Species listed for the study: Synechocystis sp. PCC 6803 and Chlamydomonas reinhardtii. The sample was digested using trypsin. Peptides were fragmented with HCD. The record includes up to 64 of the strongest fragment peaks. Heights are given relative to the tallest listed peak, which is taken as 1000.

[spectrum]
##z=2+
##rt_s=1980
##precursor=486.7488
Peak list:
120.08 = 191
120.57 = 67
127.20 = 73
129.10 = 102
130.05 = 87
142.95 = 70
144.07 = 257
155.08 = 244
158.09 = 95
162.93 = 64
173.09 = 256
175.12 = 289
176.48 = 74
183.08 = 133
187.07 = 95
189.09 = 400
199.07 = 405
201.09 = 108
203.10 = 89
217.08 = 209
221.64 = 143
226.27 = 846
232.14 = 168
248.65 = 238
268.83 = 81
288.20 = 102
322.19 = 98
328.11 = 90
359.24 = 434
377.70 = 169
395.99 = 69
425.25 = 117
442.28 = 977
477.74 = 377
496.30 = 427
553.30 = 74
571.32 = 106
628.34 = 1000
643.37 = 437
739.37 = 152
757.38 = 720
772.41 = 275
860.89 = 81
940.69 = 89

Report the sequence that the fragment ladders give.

The precursor ion (m/z 486.7488, charge 2+) has a neutral mass of 971.483 Da.

The y series goes from the C-terminus, and its starting value is water plus a proton (19.018):
y1 175.12: +156.10 = R
y2 288.20: +113.08 = L/I
y3 359.24: +71.04 = A
y4 496.30: +137.06 = H
y5 643.37: +147.07 = F
y6 772.41: +129.04 = E
Final y -> MH+: 200.08 = a gap that may be A + E (this step gives no order)

That gives [200.08]EFHALR; these steps do not settle the rest. Read L as L or I.

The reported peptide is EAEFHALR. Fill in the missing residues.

EA accounts for the 200.08 gap (calc. 200.080).
The peptide's calculated mass is 971.482 Da.

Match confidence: 99%
Ion assignments: imm(F) at 120.08, y1-17 at 158.09, a2 at 173.09, y1 at 175.12, b2-18 at 183.08, b2 at 201.09, y4(2+) at 248.65, y2 at 288.20, y5(2+) at 322.19, y3 at 359.24, y6-18(2+) at 377.70, parent-18(2+) at 477.74, y4 at 496.30, y5 at 643.37, y6 at 772.41